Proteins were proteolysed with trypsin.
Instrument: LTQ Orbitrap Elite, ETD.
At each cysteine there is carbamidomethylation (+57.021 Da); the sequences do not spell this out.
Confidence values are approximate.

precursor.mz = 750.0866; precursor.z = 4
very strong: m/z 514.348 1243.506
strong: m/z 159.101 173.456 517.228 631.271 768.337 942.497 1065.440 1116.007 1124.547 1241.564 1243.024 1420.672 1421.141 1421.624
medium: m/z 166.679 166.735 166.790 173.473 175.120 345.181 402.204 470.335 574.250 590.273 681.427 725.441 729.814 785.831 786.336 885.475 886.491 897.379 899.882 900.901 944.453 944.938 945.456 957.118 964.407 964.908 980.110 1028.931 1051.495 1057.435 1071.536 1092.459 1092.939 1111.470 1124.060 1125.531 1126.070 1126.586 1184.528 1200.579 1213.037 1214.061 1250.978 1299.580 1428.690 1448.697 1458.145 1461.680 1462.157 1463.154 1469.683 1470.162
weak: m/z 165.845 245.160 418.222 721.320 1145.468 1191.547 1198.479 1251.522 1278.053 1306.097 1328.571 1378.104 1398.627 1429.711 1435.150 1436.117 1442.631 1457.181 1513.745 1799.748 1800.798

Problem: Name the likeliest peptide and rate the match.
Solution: NLLRNPCGEEDLEGWSDVEHGGDGWR [99%]

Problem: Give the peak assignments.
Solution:
159.101	z1
175.120	y1
245.160	c2
345.181	z2
402.204	z3
418.222	y3
514.348	c4
517.228	z4
574.250	z5
590.273	y5
631.271	z6
725.441	c6
768.337	z7
785.831	z14(2+)
786.336	z14(2+) isotope
885.475	c7
897.379	z8
899.882	z16(2+)
942.497	c8
944.453	c16(2+)
964.407	z17(2+)
964.908	z17(2+) isotope
1028.931	z18(2+)
1051.495	c18(2+)
1057.435	z19(2+)
1071.536	c9
1111.470	z10
1116.007	c19(2+)
1184.528	c20(2+)
1198.479	z11
1200.579	c10
1213.037	c21(2+)
1241.564	c22(2+)
1428.690	c12

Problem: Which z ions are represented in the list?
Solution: z1, z2, z3, z4, z5, z6, z7, z8, z10, z11, z14, z16, z17, z18 and z19.

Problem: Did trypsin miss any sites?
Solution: 1, namely after R4.